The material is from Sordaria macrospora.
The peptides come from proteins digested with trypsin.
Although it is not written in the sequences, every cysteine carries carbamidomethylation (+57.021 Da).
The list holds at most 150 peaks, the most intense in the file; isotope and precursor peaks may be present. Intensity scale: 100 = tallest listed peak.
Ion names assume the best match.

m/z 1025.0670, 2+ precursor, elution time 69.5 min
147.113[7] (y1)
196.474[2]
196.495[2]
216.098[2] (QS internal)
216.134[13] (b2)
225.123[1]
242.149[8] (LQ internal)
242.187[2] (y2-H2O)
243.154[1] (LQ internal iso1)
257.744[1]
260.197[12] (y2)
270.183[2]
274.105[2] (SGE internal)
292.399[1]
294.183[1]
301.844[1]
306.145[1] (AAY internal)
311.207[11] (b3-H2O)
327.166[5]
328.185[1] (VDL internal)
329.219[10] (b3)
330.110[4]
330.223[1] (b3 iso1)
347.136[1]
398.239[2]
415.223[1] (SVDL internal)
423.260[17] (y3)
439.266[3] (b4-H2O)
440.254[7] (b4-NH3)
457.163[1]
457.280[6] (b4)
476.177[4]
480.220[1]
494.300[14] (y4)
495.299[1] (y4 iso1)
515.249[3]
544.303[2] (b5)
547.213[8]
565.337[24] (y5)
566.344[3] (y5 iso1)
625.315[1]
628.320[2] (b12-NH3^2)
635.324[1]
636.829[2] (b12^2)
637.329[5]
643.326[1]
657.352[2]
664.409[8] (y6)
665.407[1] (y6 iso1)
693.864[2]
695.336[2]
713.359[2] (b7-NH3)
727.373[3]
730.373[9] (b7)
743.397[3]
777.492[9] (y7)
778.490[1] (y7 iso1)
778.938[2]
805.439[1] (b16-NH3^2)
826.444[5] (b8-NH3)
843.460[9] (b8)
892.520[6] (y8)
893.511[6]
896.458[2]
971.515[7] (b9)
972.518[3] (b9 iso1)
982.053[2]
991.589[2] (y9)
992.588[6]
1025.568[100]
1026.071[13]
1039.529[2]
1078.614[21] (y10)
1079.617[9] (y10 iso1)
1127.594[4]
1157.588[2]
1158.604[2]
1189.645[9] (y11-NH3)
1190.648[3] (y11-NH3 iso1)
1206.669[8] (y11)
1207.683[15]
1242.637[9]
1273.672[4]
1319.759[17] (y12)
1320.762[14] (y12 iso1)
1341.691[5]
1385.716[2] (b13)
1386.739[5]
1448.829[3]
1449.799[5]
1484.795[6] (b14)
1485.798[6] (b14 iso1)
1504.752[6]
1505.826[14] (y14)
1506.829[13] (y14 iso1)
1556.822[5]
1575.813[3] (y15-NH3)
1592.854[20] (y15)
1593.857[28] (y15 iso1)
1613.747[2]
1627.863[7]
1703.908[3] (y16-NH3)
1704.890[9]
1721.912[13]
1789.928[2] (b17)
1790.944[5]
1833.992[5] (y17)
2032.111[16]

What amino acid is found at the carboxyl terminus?
Lysine, symbol K.

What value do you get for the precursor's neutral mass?
2048.119 Da, the result of (m/z minus 1.00728) times 2.

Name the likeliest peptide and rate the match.
1. SKLQSGELQSVDLVAAYLK | 99%

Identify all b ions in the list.
b2, b3, b4, b5, b7, b8, b9, b12, b13, b14 and b17.

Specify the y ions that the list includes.
y1, y2, y3, y4, y5, y6, y7, y8, y9, y10, y11, y12, y14, y15 and y17.

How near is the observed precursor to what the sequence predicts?
The m/z calculates to 1025.0650, so the error is +2.0 ppm.

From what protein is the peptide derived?
Amidase domain-containing protein (SMACR_07005, A0A8S8ZT19), residues 94 to 112.